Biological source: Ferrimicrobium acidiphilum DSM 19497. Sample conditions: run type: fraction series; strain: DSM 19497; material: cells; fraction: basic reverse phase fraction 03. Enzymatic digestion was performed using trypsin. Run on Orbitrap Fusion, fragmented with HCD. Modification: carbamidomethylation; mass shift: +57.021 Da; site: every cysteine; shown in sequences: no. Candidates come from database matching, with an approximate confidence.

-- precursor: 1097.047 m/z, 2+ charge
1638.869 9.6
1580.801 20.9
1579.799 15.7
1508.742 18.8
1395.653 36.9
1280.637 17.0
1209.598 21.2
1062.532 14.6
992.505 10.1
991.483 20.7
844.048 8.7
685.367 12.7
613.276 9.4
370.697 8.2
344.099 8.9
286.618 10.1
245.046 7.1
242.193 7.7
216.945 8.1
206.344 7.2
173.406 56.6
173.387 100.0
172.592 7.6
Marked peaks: y13 = 1395.653, y11 = 1209.598, y15 isotope = 1580.801, y9 = 991.483, y14 = 1508.742, y12 = 1280.637, y15 = 1579.799, y10 = 1062.532
Shortlist: {"LNDASLAIDAFAGMLSAIEDR": "probable"}
PTMs: none; Elemental formula: C94H153N25O33S; Theoretical neutral mass: 2192.0783 Da; Share of listed intensity explained: 38%; Bond coverage: 7 of 20; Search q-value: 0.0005; From protein: DUF1844 domain-containing protein (FEAC_19340, A0A0D8FTR5); Organism: Ferrimicrobium acidiphilum; Precursor neutral mass: 2192.079 Da; Residues whose order the peaks leave open: L1-L6, G13-R21